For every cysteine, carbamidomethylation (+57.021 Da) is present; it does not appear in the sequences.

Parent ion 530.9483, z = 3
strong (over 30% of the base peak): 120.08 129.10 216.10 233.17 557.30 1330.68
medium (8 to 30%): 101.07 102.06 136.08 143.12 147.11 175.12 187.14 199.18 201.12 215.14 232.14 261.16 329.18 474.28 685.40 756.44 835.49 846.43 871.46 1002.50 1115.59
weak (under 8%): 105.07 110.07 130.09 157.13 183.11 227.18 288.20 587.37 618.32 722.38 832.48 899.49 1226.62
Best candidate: FLSQLMDAKPVEGR (0.99)
Mods: none
Formula: C70H115N19O21S
Calculated mass: 1589.8236 Da
Error: -0.3 ppm
Matched intensity: 69%
Bonds covered: 9 of 13
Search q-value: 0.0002
Organism: Trypanosoma brucei
Residues whose order the peaks leave open: F1-L2, S3-Q4, P10-E12
Interpreted peaks: 101.07 -> immonium Q; 102.06 -> immonium E; 120.08 -> immonium F; 175.12 -> y1; 183.11 -> internal LS-H2O; 201.12 -> internal LS; 216.10 -> internal SQ; 232.14 -> y2; 233.17 -> a2; 261.16 -> b2; 329.18 -> internal LSQ; 557.30 -> y5; 685.40 -> y6; 756.44 -> y7; 871.46 -> y8; 1002.50 -> y9; 1115.59 -> y10; 1226.62 -> y11-NH3; 1330.68 -> y12

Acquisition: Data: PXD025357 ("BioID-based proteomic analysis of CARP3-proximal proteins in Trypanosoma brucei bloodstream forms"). Source species: Trypanosoma brucei. Sample conditions: material: cells; time: bloodstream form. Enzyme: trypsin. Analysis was carried out on Q Exactive. Note that fragments of known charge are reported as if singly charged.